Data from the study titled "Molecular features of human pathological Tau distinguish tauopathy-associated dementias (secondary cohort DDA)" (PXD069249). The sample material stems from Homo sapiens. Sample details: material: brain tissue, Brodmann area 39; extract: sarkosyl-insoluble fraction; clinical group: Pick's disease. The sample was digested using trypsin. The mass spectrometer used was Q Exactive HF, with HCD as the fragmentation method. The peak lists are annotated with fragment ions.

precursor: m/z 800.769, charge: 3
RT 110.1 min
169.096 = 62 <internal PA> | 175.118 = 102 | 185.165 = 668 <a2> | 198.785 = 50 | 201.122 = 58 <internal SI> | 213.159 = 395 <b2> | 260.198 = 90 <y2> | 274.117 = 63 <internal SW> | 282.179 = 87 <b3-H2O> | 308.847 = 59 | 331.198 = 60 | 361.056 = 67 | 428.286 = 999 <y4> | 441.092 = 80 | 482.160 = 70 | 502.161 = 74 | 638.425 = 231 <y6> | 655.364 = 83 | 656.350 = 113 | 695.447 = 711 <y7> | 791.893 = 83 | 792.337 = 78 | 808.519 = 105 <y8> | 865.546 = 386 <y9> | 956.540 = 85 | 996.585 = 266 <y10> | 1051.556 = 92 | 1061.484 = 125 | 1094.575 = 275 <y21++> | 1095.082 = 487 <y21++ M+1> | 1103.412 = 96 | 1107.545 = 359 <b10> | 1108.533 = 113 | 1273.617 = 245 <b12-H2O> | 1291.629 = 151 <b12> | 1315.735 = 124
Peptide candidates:
* IVSWSQVGVEPSIMGIGPIPAIK with a sodium ion in place of a proton (+21.982 Da); the site is not settled - tentative, 40%
* something unlisted - tentative, 60%
Measured neutral mass: 2399.285 Da